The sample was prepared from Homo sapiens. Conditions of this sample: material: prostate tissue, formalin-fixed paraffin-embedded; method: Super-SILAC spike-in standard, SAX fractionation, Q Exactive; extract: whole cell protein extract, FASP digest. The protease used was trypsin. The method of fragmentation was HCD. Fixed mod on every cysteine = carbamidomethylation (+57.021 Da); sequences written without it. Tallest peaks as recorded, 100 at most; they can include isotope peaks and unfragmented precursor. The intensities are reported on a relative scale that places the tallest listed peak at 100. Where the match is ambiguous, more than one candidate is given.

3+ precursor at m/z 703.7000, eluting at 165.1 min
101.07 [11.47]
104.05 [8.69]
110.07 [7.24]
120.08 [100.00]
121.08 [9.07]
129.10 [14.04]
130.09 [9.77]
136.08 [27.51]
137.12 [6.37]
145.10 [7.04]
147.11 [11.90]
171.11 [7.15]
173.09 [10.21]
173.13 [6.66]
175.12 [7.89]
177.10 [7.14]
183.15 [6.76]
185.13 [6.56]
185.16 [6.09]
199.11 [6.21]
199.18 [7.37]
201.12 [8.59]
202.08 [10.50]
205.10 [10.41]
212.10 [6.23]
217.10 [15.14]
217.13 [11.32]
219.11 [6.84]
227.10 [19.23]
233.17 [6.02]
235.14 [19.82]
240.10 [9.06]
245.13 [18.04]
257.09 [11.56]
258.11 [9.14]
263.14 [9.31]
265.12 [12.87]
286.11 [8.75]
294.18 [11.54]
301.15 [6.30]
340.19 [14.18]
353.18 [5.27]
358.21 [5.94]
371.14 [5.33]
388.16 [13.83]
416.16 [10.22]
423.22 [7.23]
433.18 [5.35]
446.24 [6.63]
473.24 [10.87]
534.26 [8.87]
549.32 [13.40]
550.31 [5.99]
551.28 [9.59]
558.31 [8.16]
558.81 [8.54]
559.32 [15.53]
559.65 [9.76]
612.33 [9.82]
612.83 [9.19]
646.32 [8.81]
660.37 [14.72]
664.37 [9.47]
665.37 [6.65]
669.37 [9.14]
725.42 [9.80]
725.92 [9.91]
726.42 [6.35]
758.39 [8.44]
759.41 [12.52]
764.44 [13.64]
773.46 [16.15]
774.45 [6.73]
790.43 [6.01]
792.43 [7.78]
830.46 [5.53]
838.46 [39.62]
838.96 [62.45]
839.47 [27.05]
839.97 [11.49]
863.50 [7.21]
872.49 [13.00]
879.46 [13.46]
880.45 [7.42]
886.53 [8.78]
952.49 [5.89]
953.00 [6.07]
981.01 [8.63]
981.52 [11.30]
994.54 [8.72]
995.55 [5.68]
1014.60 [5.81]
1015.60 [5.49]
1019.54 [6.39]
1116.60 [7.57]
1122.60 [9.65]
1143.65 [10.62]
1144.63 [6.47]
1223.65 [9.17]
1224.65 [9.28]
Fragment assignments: 175.12 (y1); 549.32 (y5); 764.44 (y7); 863.50 (y8); 994.54 (y9); 1122.60 (y10); 1223.65 (y11); 612.33 (y11++); 725.42 (y13++); 838.46 (y15++); 952.49 (y18++); 981.01 (y19++); 205.10 (b2); 433.18 (b5); 660.37 (y6-NH3); 416.16 (b5-NH3); 177.10 (a2); 286.11 (int GGGN); 340.19 (int PEL); 101.07 (immonium Q); 104.05 (immonium M); 120.08 (immonium F); 121.08 (immonium F 13C); 550.31 (y5 13C); 612.83 (y11++ 13C); 725.92 (y13++ 13C); 726.42 (y13++ 13C2); 838.96 (y15++ 13C); 839.47 (y15++ 13C2); 839.97 (y15++ 13C3); 953.00 (y18++ 13C); 981.52 (y19++ 13C); 995.55 (y9 13C); 1224.65 (y11 13C)
Likeliest peptide: FGGGNPELLTQMVSKGFLGR with an M+1 precursor
Confidence: 80%
Alternatives: FGGGN[Deamidated]PELLTQMVSKGFLGR (10%)
A deamidated peptide is hard to tell from a heavier isotope of the unmodified one.
Source protein: Trifunctional enzyme subunit alpha, mitochondrial (HADHA, P40939)
Observed mass: 2108.078 Da (M+1 peak)